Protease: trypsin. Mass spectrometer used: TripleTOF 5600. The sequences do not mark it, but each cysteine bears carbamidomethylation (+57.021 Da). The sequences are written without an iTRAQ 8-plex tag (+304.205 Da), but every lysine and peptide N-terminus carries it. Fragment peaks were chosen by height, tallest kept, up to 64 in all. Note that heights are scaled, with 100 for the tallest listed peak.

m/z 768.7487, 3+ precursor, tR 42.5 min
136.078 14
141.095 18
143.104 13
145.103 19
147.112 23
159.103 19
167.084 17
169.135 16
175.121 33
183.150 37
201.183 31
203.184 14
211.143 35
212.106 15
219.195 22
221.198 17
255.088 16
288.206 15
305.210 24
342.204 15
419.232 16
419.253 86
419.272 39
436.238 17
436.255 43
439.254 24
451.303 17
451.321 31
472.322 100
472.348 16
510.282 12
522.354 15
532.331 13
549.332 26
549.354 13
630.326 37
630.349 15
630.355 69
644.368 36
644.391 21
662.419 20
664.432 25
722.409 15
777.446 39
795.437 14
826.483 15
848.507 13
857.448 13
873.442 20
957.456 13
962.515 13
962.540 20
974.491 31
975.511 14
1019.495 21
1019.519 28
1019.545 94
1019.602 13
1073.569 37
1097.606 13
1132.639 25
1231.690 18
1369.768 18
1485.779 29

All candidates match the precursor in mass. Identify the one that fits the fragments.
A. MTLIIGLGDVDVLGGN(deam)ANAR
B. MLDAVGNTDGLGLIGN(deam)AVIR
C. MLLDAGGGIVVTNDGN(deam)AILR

C
The b and y ion matches total 2 for A, 5 for B and 15 for C.

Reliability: 0.98
Peak labels: y(1) = 175.121; y(2) = 288.206; y(4) = 472.322; y(6) = 644.368; y(8) = 873.442; y(9) = 974.491; y(10) = 1073.569; b(1) = 436.255; b(2) = 549.332; b(3) = 662.419; b(4) = 777.446; b(7) = 962.540; b(8) = 1019.545; b(9) = 1132.639; b(10) = 1231.690; y(9)-NH3 = 957.456; int(LLD) = 342.204; intact tag = 305.210